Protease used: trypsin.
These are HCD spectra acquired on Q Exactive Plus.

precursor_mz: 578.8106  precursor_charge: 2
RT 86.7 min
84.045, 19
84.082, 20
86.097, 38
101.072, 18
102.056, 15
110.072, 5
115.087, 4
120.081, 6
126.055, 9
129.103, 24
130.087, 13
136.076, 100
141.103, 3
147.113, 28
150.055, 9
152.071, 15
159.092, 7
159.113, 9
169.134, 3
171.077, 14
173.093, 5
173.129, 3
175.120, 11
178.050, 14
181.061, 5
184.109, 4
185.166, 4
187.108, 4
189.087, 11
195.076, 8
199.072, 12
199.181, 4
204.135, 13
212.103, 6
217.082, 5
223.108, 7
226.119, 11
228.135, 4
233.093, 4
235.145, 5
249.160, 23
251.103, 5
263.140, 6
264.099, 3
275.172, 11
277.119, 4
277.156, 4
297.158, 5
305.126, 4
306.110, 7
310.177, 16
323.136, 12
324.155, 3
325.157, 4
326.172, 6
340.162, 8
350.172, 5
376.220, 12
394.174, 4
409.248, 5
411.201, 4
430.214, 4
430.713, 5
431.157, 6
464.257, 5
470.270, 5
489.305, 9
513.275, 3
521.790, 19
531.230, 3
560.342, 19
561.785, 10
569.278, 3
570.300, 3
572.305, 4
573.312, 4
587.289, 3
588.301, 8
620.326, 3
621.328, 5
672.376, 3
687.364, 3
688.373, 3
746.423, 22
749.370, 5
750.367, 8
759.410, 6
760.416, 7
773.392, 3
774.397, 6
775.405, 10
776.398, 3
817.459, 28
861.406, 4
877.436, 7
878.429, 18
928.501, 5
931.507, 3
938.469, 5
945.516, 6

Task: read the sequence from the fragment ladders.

The precursor's neutral mass is 1155.607 Da, given m/z 578.8106 and charge 2+.

y ions: C-terminus first, starting mass water plus a proton (19.018):
y1 147.113: +128.095 = K
y2 204.135: +57.022 = G
y3 275.172: +71.037 = A
y4 376.220: +101.048 = T
y5 489.305: +113.085 = L/I
y6 560.342: +71.037 = A
y7 746.423: +186.081 = W
y8 817.459: +71.036 = A
y9 945.516: +128.057 = Q
Remainder from the last y ion to MH+: 211.10 = a gap that fits N + P (order open)

b series, read from the N-terminus, starting from a proton (1.007):
b2 212.103: +211.096 = a gap that fits N + P (order open)
b3 340.162: +128.059 = Q
b4 411.201: +71.039 = A

So far the sequence reads <211.096>QAWALTAGK, with masses in place of the unread parts. I and L are not distinguished.

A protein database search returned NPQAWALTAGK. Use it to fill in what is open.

NP weighs 211.096, for the gap of 211.096.
Peptide mass: 1155.604 Da (calculated).

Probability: 99%
Assignments: 84.045 [imm. Q-NH3], 84.082 [imm. K-NH3], 86.097 [imm. L/I], 101.072 [imm. Q], 129.103 [y1-H2O], 130.087 [y1-NH3], 147.113 [y1], 159.092 [imm. W], 184.109 [a2], 187.108 [y2-NH3], 195.076 [b2-NH3], 204.135 [y2], 212.103 [b2], 275.172 [y3], 297.158 [PQA internal], 323.136 [b3-NH3], 340.162 [b3], 376.220 [y4], 394.174 [b4-NH3], 411.201 [b4], 464.257 [y9-H2O²⁺], 489.305 [y5], 513.275 [y10-NH3²⁺], 521.790 [y10²⁺], 560.342 [y6], 570.300 [parent-NH3²⁺], 746.423 [y7], 817.459 [y8], 945.516 [y9]